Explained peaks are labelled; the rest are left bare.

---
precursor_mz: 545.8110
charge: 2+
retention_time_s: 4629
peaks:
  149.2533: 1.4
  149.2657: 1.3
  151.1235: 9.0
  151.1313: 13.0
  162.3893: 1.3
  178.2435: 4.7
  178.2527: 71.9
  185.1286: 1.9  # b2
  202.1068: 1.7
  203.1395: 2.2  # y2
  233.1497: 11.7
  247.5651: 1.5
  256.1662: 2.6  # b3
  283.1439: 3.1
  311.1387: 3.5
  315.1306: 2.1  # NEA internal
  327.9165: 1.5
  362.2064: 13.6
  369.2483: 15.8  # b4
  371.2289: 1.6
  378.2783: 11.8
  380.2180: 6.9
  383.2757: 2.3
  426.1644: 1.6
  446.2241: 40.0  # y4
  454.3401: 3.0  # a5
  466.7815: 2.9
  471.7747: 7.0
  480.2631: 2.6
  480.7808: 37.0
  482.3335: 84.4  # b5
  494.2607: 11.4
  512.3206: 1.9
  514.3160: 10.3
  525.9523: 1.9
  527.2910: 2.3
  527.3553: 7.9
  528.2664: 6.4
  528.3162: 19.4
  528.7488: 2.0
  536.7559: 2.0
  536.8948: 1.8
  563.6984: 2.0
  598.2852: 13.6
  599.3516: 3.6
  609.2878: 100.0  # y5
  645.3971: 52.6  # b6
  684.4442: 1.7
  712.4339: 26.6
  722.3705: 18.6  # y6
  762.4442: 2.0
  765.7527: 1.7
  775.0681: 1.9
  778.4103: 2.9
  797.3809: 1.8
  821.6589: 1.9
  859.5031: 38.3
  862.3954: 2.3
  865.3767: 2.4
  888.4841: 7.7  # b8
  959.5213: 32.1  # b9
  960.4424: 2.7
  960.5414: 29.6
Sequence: ALALIYNEAL (0.99)
Mods: none
Chemical formula: C51H83N11O15
Monoisotopic mass: 1089.6070 Da
Matched intensity: 47%
Backbone bonds with an ion: 7 of 9
Species: Homo sapiens
Neutral mass: 1089.607 Da
Probably co-isolated: RLIESLFTI (2+, m/z 546.33): 233.15 y2; 380.22 y3; 383.28 b3; 512.32 b4; 599.35 b5; 712.43 b6; 859.50 b7

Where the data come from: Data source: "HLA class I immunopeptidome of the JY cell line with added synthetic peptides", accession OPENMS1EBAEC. The biological source of the sample is Homo sapiens. HLA class I peptides from JY cells, spiked with synthetic peptides; DDA LC-MS/MS with precursor range 400-650 m/z. The spectra come from peptides that were not subjected to protease digestion. The spectra were recorded with CID fragmentation.